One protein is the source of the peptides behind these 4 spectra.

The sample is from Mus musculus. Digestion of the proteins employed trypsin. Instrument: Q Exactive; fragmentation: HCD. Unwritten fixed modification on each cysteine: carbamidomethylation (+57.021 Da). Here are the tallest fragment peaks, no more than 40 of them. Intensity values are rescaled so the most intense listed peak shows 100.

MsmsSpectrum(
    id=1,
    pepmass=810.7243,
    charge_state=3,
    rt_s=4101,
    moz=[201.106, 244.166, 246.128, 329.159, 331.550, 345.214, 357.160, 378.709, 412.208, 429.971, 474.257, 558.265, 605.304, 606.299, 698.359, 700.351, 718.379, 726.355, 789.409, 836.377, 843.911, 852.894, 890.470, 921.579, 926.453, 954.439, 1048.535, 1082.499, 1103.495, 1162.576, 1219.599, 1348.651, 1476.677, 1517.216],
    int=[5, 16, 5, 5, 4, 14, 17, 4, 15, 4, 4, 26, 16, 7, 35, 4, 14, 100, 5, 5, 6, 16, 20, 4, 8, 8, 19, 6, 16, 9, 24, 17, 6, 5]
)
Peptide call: GRDAGTPAPMQEGNGTTAIMETPK
Certainty: firm
Fragment ions: 244.166: y2 | 329.159: b3 | 345.214: y3 | 357.160: int PMQ | 412.208: b9²⁺ | 474.257: y4 | 558.265: b6 | 605.304: y5 | 698.359: a8 | 718.379: y6 | 726.355: b8 | 789.409: y7 | 843.911: y16-H2O²⁺ | 852.894: y16²⁺ | 890.470: y8 | 926.453: a10 | 954.439: b10 | 1048.535: y10 | 1082.499: b11 | 1162.576: y11 | 1219.599: y12 | 1348.651: y13 | 1476.677: y14

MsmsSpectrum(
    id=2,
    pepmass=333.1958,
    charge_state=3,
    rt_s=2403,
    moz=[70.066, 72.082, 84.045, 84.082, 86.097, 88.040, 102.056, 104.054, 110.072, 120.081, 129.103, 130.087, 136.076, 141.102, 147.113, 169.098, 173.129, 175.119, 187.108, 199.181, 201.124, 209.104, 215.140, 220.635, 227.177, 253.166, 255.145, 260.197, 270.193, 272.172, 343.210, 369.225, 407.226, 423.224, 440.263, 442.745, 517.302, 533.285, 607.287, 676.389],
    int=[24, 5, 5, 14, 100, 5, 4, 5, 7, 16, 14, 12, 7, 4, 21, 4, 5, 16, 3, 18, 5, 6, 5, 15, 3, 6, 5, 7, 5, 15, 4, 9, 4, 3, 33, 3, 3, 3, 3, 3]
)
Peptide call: LAHDTSILK
Certainty: firm
Fragment ions: 84.082: Imm-K-NH3 | 86.097: Imm-L/I | 88.040: Imm-D | 110.072: Imm-H | 129.103: y1-H2O | 130.087: y1-NH3 | 147.113: y1 | 260.197: y2 | 407.226: y7²⁺ | 442.745: y8²⁺ | 607.287: b6-H2O | 676.389: y6

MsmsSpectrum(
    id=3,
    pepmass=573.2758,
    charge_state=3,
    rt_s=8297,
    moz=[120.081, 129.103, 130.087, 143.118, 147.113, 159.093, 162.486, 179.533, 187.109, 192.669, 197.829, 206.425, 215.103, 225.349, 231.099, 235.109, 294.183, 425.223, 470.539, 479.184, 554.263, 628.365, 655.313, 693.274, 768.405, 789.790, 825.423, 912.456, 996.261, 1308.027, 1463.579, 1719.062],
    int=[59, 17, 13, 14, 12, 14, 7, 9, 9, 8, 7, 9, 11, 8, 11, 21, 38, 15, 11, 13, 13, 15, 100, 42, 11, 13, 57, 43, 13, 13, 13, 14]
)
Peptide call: VDFSEDLSGLTEMFK
Certainty: firm
Fragment ions: 120.081: Imm-F | 129.103: y1-H2O | 130.087: y1-NH3 | 147.113: y1 | 187.109: a2 | 215.103: b2 | 231.099: int TE | 235.109: int FS | 294.183: y2 | 425.223: y3 | 554.263: y4 | 655.313: y5 | 693.274: b6 | 768.405: y6 | 825.423: y7 | 912.456: y8

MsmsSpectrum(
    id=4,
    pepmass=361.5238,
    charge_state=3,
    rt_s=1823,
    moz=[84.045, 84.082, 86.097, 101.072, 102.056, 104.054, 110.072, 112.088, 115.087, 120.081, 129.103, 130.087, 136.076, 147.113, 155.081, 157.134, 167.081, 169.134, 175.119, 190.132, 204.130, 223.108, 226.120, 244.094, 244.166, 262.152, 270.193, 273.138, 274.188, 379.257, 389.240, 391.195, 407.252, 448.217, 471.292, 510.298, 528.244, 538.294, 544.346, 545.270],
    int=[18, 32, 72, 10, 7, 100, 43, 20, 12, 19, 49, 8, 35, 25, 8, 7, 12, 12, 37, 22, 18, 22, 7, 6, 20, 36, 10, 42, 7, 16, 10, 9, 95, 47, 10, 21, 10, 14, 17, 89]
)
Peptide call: RIHMPGESR
Certainty: firm
Fragment ions: 84.045: Imm-E-H2O | 86.097: Imm-L/I | 102.056: Imm-E | 104.054: Imm-M | 110.072: Imm-H | 112.088: Imm-R-NH3 | 155.081: int PG | 175.119: y1 | 204.130: b3²⁺ | 262.152: y2 | 270.193: b2 | 273.138: y5²⁺ | 379.257: a3 | 389.240: b3-H2O | 391.195: y3 | 407.252: b3 | 448.217: y4 | 510.298: a4 | 528.244: y5-NH3 | 538.294: b4 | 545.270: y5

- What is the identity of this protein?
  Proliferation marker protein Ki-67 (Mki67, E9PVX6).